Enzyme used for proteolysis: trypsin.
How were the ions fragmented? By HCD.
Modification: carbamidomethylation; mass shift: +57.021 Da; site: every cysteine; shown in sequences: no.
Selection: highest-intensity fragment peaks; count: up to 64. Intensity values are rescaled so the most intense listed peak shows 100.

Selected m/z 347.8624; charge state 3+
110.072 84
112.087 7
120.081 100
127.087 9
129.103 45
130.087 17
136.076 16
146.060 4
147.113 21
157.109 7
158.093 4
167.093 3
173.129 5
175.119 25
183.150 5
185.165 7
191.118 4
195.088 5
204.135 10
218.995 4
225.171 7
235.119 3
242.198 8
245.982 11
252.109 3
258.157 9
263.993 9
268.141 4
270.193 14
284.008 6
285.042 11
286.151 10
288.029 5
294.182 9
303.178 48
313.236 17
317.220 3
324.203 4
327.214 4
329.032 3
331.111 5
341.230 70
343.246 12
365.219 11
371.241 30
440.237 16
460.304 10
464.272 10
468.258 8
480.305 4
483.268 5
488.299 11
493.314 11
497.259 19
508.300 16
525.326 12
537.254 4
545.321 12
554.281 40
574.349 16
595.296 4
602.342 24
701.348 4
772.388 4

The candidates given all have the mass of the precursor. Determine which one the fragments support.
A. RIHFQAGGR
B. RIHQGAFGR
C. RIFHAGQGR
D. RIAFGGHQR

D fits best. Compare the matched b and y ions: 3 for A, 3 for B, 3 for C and 12 for D.

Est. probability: 99%
Fragment matches:
120.081 → Imm-F
110.072 → Imm-H
341.230 → b3
303.178 → y2
554.281 → y5
175.119 → y1
602.342 → b6
497.259 → y4
313.236 → a3
440.237 → y3
574.349 → a6
270.193 → b2
545.321 → b5
488.299 → b4
286.151 → y2-17
460.304 → a4
127.087 → b2-17(2+)
242.198 → a2
112.087 → Imm-R-17
157.109 → y1-18
195.088 → int(GH)
772.388 → y7
537.254 → y5-17
701.348 → y6
324.203 → b3-17
158.093 → y1-17
167.093 → int(GH-28)
252.109 → int(GGH)